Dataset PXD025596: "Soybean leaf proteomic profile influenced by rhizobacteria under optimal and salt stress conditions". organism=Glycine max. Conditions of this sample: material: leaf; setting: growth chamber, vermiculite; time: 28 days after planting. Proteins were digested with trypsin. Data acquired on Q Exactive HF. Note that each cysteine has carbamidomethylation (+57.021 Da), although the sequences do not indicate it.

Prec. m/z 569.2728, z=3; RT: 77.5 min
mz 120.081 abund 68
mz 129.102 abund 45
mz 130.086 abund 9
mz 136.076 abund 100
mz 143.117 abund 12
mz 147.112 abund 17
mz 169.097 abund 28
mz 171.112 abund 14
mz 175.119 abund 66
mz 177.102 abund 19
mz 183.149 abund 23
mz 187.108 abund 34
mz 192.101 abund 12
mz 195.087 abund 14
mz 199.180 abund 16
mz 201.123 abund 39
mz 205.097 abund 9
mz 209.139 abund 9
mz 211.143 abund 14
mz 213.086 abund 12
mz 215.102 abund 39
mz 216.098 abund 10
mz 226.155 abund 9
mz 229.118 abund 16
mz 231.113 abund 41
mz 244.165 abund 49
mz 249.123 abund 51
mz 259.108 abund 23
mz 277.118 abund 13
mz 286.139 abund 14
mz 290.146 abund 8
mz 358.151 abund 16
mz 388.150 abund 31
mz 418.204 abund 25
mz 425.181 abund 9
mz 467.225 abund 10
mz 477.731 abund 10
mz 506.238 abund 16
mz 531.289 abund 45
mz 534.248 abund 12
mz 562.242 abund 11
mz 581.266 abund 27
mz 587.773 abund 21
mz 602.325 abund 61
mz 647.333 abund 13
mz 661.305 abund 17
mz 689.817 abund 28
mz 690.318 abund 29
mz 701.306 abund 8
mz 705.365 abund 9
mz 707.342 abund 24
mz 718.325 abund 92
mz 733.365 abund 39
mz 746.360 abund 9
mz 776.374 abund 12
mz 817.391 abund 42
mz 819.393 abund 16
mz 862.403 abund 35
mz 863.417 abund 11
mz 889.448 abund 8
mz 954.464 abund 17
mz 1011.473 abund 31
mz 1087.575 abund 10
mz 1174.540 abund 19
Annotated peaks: 175.119: y1 +R, 467.225: y3 +YE, 581.266: y4 +N, 718.325: y5 +H, 817.391: y6 +V, 477.731: y7 2+ +H, 1011.473: y8 +G, 506.238: y8 2+, 1174.540: y9 +Y, 587.773: y9 2+, 661.305: y10 2+ +F, 689.817: y11 2+ +G, 746.360: y12 2+ +I, 215.102: b2 +VD, 701.306: y5-NH3, 187.108: a2, 143.117: int. IG-CO, 171.112: int. IG, 177.102: int. GF-CO, 195.087: int. GH, 201.123: int. DI-CO, 205.097: int. GF, 229.118: int. DI, 286.139: int. DIG, 358.151: int. YGH, 425.181: int. GFYG, 120.081: imm(F), 136.076: imm(Y), 690.318: y11 2+ isotope
Candidate peptides:
* VDIGFYGHVHNYER (confidence 99%)
Mods: none
Theoretical neutral mass: 1704.8009 Da
Error: -2.5 ppm
Share of listed intensity explained: 52%
Stretches of unproven order: V1-D2, Y12-E13
Looks chimeric with: EFEMALQDR, 2+, precursor 569.76. Ions: 277.118: b2, 290.146: y2, 418.204: y3, 531.289: y4, 602.325: y5, 733.365: y6, 862.403: y7